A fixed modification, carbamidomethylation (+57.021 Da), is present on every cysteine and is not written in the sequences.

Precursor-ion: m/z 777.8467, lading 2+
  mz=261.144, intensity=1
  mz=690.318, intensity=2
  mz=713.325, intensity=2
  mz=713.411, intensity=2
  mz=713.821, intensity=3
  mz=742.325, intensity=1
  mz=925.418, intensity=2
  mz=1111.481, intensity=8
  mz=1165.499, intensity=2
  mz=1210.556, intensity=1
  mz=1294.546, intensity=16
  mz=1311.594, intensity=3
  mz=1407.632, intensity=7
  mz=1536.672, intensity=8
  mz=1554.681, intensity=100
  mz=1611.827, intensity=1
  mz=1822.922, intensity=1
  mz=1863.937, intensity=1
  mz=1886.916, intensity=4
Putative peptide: AGDTVGEGDLLVELE + a calcium ion in place of two protons (+37.947 Da) (site open) (strong, 90%)
From protein: Propionyl-CoA carboxylase alpha chain, mitochondrial (Pcca, Q91ZA3)
Residues: 710-724
Species: Mus musculus
Identified fragments: 261.144 y2 | 925.418 y8 | 1111.481 y10 | 1210.556 y11 | 1311.594 y12 | 1165.499 b12 | 1294.546 b13 | 1407.632 b14 | 1554.681 p

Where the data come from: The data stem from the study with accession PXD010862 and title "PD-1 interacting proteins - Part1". The biological source of the sample is Mus musculus. Recorded for this sample: material: CD4+ effector T cells; extract: Strep-Tactin affinity purification of PD-1 complexes. Proteolysis: trypsin. Instrument: Orbitrap Fusion Lumos. Multiply charged fragments may be listed at their singly charged m/z, since the data were charge-deconvoluted.